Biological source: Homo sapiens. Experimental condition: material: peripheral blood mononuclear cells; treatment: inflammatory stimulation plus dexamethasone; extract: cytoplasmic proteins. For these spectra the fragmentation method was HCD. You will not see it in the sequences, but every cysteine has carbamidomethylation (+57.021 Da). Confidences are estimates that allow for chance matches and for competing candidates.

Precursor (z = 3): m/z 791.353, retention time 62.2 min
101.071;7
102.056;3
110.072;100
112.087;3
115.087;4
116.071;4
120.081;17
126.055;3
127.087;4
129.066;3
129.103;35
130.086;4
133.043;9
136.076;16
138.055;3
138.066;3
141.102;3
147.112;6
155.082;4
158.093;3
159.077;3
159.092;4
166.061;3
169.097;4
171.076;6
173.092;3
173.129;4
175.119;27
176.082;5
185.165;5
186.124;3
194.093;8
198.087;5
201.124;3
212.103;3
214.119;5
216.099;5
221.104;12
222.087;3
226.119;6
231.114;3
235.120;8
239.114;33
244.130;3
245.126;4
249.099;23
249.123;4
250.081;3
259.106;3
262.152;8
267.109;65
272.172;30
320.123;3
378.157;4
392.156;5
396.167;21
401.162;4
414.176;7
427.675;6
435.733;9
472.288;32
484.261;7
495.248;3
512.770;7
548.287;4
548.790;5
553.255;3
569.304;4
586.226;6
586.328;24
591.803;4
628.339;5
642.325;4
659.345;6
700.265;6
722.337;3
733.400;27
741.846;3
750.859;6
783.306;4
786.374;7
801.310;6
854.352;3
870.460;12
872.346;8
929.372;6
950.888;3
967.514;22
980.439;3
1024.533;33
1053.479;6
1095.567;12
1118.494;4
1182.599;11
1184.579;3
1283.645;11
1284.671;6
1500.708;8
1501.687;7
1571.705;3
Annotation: 101.071 [int. AG-CO], 102.056 [imm. E], 110.072 [imm. H], 112.087 [imm. R-NH3], 120.081 [imm. F], 127.087 [int. GP-CO], 129.066 [int. AG], 133.043 [imm. C(cam)], 155.082 [int. GP], 158.093 [y1-NH3+], 159.077 [int. SA], 173.092 [int. TA], 173.129 [int. LS-CO], 175.119 [y1+], 198.087 [int. NT-H2O], 201.124 [int. LS], 212.103 [int. NP], 216.099 [int. NT], 226.119 [int. AGP], 235.120 [int. PH], 239.114 [a2+], 245.126 [y2-NH3+], 249.099 [b2-H2O+], 262.152 [y2+], 267.109 [b2+], 320.123 [int. FGD], 392.156 [b7-H2O++], 396.167 [b3-H2O+], 401.162 [b7++], 414.176 [b3+], 427.675 [b8-H2O++], 435.733 [y7++], 472.288 [y4+], 484.261 [y8++], 512.770 [y9++], 548.287 [y10++], 548.790 [y10++ iso1], 569.304 [y5-NH3+], 586.226 [b5+], 586.328 [y5+], 591.803 [y11++], 642.325 [y12++], 700.265 [b6+], 722.337 [y13++], 733.400 [y6+], 741.846 [y14-H2O++], 750.859 [y14++], 783.306 [b7-H2O+], 786.374 [y15++], 801.310 [b7+], 854.352 [b8-H2O+], 870.460 [y7+], 872.346 [b8+], 929.372 [b9+], 950.888 [b18++], 967.514 [y8+], 1024.533 [y9+], 1053.479 [y20++], 1095.567 [y10+], 1182.599 [y11+], 1283.645 [y12+], 1500.708 [y14+]
Top candidate: HEFGDNTAGCTSAGPHFNPLSR
Estimated confidence: almost certain, 99%
Other candidates: -
Mods: only the fixed ones; Chemical formula: C100H146N32O34S; Bonds covered: 18 of 21; Protein: Superoxide dismutase [Cu-Zn] (SOD1, P00441); Residues whose order the peaks leave open: H1-E2, G4-D5, P19-L20